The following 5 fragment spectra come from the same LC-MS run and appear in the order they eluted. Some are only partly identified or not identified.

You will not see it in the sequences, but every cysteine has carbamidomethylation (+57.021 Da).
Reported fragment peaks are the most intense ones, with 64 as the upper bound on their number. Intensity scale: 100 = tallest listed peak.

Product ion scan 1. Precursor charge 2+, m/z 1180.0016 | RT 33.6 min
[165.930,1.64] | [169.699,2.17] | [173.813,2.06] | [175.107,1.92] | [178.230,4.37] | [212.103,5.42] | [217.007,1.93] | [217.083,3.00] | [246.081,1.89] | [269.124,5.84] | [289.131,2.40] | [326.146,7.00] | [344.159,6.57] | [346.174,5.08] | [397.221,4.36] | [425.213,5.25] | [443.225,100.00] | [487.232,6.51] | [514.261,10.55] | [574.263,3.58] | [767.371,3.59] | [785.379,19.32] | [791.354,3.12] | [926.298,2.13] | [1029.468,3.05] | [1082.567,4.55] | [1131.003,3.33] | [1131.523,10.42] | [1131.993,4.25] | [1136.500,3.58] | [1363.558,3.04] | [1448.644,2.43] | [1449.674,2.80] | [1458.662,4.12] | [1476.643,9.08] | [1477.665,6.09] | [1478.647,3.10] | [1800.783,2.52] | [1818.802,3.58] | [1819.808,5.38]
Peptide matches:
1. SESPTCKSCKS[Phospho]ELPSSAPGGGGV 35%
2. SES[Phospho]PTCKSCKSELPSSAPGGGGV 25%
3. SESPTCKS[Phospho]CKSELPSSAPGGGGV 15%
Same sequence; the site is what is uncertain.
Peak labels (first sequence):
[165.930,1.64] ? | [169.699,2.17] ? | [173.813,2.06] ? | [175.107,1.92] y2 | [178.230,4.37] ? | [212.103,5.42] internal PGG | [217.007,1.93] ? | [217.083,3.00] b2 | [246.081,1.89] ? | [269.124,5.84] internal PGGG | [289.131,2.40] internal CK | [326.146,7.00] internal PGGGG | [344.159,6.57] ? | [346.174,5.08] y5 | [397.221,4.36] ? | [425.213,5.25] ? | [443.225,100.00] y6 | [487.232,6.51] internal PTCK | [514.261,10.55] y7 | [574.263,3.58] internal PTCKS | [767.371,3.59] y10-H2O | [785.379,19.32] y10 | [791.354,3.12] ? | [926.298,2.13] ? | [1029.468,3.05] ? | [1082.567,4.55] ? | [1131.003,3.33] prec-H3PO4^2+ | [1131.523,10.42] ? | [1131.993,4.25] ? | [1136.500,3.58] y22^2+ | [1363.558,3.04] b12-H3PO4 | [1448.644,2.43] ? | [1449.674,2.80] ? | [1458.662,4.12] ? | [1476.643,9.08] b13-H3PO4 | [1477.665,6.09] ? | [1478.647,3.10] ? | [1800.783,2.52] ? | [1818.802,3.58] b17-H3PO4 | [1819.808,5.38] b17-H3PO4 isotope

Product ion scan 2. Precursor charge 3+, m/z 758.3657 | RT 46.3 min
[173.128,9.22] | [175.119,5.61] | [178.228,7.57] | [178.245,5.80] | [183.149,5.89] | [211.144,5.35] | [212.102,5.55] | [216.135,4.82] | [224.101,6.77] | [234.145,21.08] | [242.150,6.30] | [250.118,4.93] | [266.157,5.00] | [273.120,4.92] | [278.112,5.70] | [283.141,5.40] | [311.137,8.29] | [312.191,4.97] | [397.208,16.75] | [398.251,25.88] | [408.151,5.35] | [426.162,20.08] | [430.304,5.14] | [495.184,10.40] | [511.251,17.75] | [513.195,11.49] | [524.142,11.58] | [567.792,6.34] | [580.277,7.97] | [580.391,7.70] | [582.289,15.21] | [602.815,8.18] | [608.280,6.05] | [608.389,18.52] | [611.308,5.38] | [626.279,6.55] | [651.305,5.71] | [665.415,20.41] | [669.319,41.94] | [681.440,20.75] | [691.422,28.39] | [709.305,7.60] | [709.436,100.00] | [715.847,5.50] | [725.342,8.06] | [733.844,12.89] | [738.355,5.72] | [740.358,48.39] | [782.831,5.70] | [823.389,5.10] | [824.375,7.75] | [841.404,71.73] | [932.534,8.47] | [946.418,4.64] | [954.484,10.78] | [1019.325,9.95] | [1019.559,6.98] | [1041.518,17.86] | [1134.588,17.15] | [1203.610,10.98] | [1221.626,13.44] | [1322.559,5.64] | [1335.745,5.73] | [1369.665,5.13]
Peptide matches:
1. LQRPLTPGS[Phospho]SDSLTASANYSK 70%
2. LQRPLTPGSS[Phospho]DSLTASANYSK 30%
Same sequence; the site is what is uncertain.
Peak labels (first sequence):
[173.128,9.22] ? | [175.119,5.61] ? | [178.228,7.57] ? | [178.245,5.80] ? | [183.149,5.89] internal PL-CO | [211.144,5.35] internal PL | [212.102,5.55] ? | [216.135,4.82] y2-H2O | [224.101,6.77] ? | [234.145,21.08] y2 | [242.150,6.30] b2 | [250.118,4.93] internal NY-CO | [266.157,5.00] ? | [273.120,4.92] internal SAN | [278.112,5.70] internal NY | [283.141,5.40] ? | [311.137,8.29] ? | [312.191,4.97] internal PLT | [397.208,16.75] y3 | [398.251,25.88] b3 | [408.151,5.35] ? | [426.162,20.08] ? | [430.304,5.14] ? | [495.184,10.40] ? | [511.251,17.75] y4 | [513.195,11.49] ? | [524.142,11.58] internal PGS[Phospho]SD | [567.792,6.34] ? | [580.277,7.97] ? | [580.391,7.70] a5 | [582.289,15.21] y5 | [602.815,8.18] ? | [608.280,6.05] b11-NH3^2+ | [608.389,18.52] b5 | [611.308,5.38] ? | [626.279,6.55] ? | [651.305,5.71] y6-H2O | [665.415,20.41] ? | [669.319,41.94] y6 | [681.440,20.75] a6 | [691.422,28.39] b6-H2O | [709.305,7.60] ? | [709.436,100.00] b6 | [715.847,5.50] ? | [725.342,8.06] ? | [733.844,12.89] y15-H3PO4^2+ | [738.355,5.72] ? | [740.358,48.39] y7 | [782.831,5.70] y15^2+ | [823.389,5.10] y8-H2O | [824.375,7.75] y8-NH3 | [841.404,71.73] y8 | [932.534,8.47] b9-H3PO4 | [946.418,4.64] ? | [954.484,10.78] y9 | [1019.325,9.95] ? | [1019.559,6.98] b10-H3PO4 | [1041.518,17.86] y10 | [1134.588,17.15] b11-H3PO4 | [1203.610,10.98] ? | [1221.626,13.44] b12-H3PO4 | [1322.559,5.64] ? | [1335.745,5.73] ? | [1369.665,5.13] ?

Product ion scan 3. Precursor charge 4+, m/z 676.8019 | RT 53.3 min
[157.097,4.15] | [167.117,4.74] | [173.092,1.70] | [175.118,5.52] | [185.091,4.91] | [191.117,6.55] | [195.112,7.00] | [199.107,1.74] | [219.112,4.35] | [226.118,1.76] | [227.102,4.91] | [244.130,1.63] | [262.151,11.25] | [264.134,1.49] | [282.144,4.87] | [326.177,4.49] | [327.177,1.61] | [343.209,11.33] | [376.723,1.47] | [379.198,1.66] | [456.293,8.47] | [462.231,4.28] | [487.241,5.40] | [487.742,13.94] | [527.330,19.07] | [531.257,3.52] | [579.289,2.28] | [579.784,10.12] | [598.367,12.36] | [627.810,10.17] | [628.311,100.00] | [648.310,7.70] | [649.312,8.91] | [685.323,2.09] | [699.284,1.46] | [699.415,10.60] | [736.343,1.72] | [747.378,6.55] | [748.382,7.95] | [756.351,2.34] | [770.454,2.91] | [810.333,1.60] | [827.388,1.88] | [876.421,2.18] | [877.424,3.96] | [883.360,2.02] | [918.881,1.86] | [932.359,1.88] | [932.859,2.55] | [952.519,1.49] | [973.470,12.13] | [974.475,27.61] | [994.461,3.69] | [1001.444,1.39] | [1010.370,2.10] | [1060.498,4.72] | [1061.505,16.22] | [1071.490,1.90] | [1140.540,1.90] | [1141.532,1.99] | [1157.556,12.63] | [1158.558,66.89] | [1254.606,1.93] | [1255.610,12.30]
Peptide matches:
1. AFYGS[Phospho]EEDEAKGPGSEEAATAALPAR 65%
2. AFYGSEEDEAKGPGS[Phospho]EEAATAALPAR 25%
Same sequence; the site is what is uncertain.
Peak labels (first sequence):
[157.097,4.15] ? | [167.117,4.74] ? | [173.092,1.70] ? | [175.118,5.52] y1 | [185.091,4.91] ? | [191.117,6.55] a2 | [195.112,7.00] ? | [199.107,1.74] ? | [219.112,4.35] b2 | [226.118,1.76] ? | [227.102,4.91] ? | [244.130,1.63] ? | [262.151,11.25] ? | [264.134,1.49] ? | [282.144,4.87] ? | [326.177,4.49] ? | [327.177,1.61] ? | [343.209,11.33] y3 | [376.723,1.47] y8-H2O^2+ | [379.198,1.66] ? | [456.293,8.47] y4 | [462.231,4.28] ? | [487.241,5.40] ? | [487.742,13.94] ? | [527.330,19.07] y5 | [531.257,3.52] ? | [579.289,2.28] ? | [579.784,10.12] ? | [598.367,12.36] y6 | [627.810,10.17] ? | [628.311,100.00] ? | [648.310,7.70] ? | [649.312,8.91] ? | [685.323,2.09] ? | [699.284,1.46] ? | [699.415,10.60] y7 | [736.343,1.72] ? | [747.378,6.55] ? | [748.382,7.95] ? | [756.351,2.34] ? | [770.454,2.91] y8 | [810.333,1.60] ? | [827.388,1.88] ? | [876.421,2.18] ? | [877.424,3.96] ? | [883.360,2.02] b17-H3PO4^2+ | [918.881,1.86] b18-H3PO4^2+ | [932.359,1.88] b17^2+ | [932.859,2.55] b17^2+ isotope | [952.519,1.49] y10-H2O | [973.470,12.13] ? | [974.475,27.61] ? | [994.461,3.69] ? | [1001.444,1.39] ? | [1010.370,2.10] b9-H3PO4 | [1060.498,4.72] ? | [1061.505,16.22] ? | [1071.490,1.90] ? | [1140.540,1.90] ? | [1141.532,1.99] ? | [1157.556,12.63] ? | [1158.558,66.89] ? | [1254.606,1.93] ? | [1255.610,12.30] ?

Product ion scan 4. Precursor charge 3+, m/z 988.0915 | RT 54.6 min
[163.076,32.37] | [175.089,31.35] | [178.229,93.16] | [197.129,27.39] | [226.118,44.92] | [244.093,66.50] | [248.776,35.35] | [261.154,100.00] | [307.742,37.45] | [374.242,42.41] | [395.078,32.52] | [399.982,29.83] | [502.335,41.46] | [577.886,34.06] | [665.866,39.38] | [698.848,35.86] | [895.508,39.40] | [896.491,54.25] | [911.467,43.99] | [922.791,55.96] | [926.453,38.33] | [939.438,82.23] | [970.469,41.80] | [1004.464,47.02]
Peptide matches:
1. GDAAGDKLELSEDS[Phospho]PNS[Phospho]EQELDKIGGK 55%
2. GDAAGDKLELS[Phospho]EDS[Phospho]PNSEQELDKIGGK 15%
3. GDAAGDKLELS[Phospho]EDSPNS[Phospho]EQELDKIGGK 15%
Same sequence; the site is what is uncertain.
Peak labels (first sequence):
[163.076,32.37] ? | [175.089,31.35] ? | [178.229,93.16] ? | [197.129,27.39] ? | [226.118,44.92] ? | [244.093,66.50] b3 | [248.776,35.35] ? | [261.154,100.00] y3 | [307.742,37.45] ? | [374.242,42.41] y4 | [395.078,32.52] ? | [399.982,29.83] ? | [502.335,41.46] y5 | [577.886,34.06] ? | [665.866,39.38] ? | [698.848,35.86] y13-H3PO4^2+ | [895.508,39.40] ? | [896.491,54.25] ? | [911.467,43.99] ? | [922.791,55.96] ? | [926.453,38.33] ? | [939.438,82.23] ? | [970.469,41.80] b10 | [1004.464,47.02] y18-H3PO4^2+

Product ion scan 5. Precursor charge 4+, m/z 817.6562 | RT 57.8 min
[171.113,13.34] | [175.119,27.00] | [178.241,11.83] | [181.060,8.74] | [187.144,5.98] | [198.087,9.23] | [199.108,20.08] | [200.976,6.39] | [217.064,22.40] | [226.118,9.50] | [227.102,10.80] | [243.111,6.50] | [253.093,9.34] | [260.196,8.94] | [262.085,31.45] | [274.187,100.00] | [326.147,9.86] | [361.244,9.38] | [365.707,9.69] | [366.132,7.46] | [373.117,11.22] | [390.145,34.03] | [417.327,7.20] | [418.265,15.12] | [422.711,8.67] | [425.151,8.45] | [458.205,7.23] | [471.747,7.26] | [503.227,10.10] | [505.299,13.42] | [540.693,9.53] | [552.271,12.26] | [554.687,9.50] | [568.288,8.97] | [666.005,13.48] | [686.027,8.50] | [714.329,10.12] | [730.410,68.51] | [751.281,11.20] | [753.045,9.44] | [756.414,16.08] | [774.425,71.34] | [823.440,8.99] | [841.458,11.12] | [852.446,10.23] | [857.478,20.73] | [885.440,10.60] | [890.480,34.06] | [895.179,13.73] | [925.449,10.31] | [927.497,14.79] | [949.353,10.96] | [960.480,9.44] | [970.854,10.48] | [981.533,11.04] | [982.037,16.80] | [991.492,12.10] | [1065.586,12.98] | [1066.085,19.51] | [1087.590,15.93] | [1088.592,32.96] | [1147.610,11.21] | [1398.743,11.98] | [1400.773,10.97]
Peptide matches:
1. M[Oxidation]NQLLSRT[Phospho]PALS[Phospho]PQRPLTTQQPQSGTLK 60%
2. M[Oxidation]NQLLS[Phospho]RTPALS[Phospho]PQRPLTTQQPQSGTLK 40%
Same sequence; the site is what is uncertain.
Peak labels (first sequence):
[171.113,13.34] ? | [175.119,27.00] ? | [178.241,11.83] ? | [181.060,8.74] ? | [187.144,5.98] ? | [198.087,9.23] b2-CH4SO | [199.108,20.08] ? | [200.976,6.39] ? | [217.064,22.40] ? | [226.118,9.50] ? | [227.102,10.80] ? | [243.111,6.50] ? | [253.093,9.34] ? | [260.196,8.94] y2 | [262.085,31.45] b2 | [274.187,100.00] ? | [326.147,9.86] b3-CH4SO | [361.244,9.38] y3 | [365.707,9.69] y7^2+ | [366.132,7.46] ? | [373.117,11.22] b3-NH3 | [390.145,34.03] b3 | [417.327,7.20] ? | [418.265,15.12] y4 | [422.711,8.67] ? | [425.151,8.45] internal SRT[Phospho] | [458.205,7.23] ? | [471.747,7.26] b8-H3PO4^2+ | [503.227,10.10] b4 | [505.299,13.42] y5 | [540.693,9.53] ? | [552.271,12.26] ? | [554.687,9.50] ? | [568.288,8.97] ? | [666.005,13.48] ? | [686.027,8.50] ? | [714.329,10.12] ? | [730.410,68.51] y7 | [751.281,11.20] ? | [753.045,9.44] ? | [756.414,16.08] ? | [774.425,71.34] ? | [823.440,8.99] ? | [841.458,11.12] ? | [852.446,10.23] ? | [857.478,20.73] ? | [885.440,10.60] ? | [890.480,34.06] y16^2+ | [895.179,13.73] ? | [925.449,10.31] ? | [927.497,14.79] ? | [949.353,10.96] ? | [960.480,9.44] ? | [970.854,10.48] ? | [981.533,11.04] y18-H3PO4^2+ | [982.037,16.80] y18-H3PO4^2+ isotope | [991.492,12.10] b17-H3PO4^2+ | [1065.586,12.98] y20-H3PO4^2+ | [1066.085,19.51] y20-H3PO4^2+ isotope | [1087.590,15.93] ? | [1088.592,32.96] ? | [1147.610,11.21] ? | [1398.743,11.98] y13 | [1400.773,10.97] ?

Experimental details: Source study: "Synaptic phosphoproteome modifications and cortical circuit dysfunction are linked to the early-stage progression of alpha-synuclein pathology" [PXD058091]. The origin of the sample is Mus musculus. The sample: strain: C57; material: sensorimotor cortex homogenate; treatment: alpha-synuclein preformed fibrils; time: 3 months post-injection; extract: phosphopeptide enrichment (PolyMAC). Digestion: trypsin. The fragmentation method was HCD, and the measurements were made on Orbitrap Fusion Lumos.